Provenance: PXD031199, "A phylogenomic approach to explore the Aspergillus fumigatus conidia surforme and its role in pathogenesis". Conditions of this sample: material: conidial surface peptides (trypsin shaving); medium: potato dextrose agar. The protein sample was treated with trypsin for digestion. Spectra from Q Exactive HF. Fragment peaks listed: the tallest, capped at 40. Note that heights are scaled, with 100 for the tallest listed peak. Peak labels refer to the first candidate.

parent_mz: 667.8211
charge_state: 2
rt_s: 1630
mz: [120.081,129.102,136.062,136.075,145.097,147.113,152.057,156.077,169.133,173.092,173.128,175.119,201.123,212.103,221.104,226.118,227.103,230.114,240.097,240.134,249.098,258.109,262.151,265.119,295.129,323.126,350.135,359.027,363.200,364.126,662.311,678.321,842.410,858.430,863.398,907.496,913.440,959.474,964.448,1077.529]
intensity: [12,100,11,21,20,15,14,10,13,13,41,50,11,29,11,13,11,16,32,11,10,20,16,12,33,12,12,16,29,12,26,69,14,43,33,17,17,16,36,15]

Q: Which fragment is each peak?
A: 678.321 = y5; 175.119 = y1; 964.448 = y8; 863.398 = y7; 240.097 = b2-H2O; 136.075 = imm. Y; 258.109 = b2; 230.114 = a2; 1077.529 = y9

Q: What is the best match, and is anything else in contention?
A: QEITGQPYQDR
Est. probability: 0.99

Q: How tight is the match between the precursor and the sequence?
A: The m/z should be 667.8204 in theory, so the error is +1.1 ppm.

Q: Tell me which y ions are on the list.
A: y1, y5, y7, y8 and y9.

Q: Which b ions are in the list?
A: b2.

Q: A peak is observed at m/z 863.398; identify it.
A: m/z 863.398 is assigned as y7, that is, the last 7 residues (GQPYQDR), charge 1+.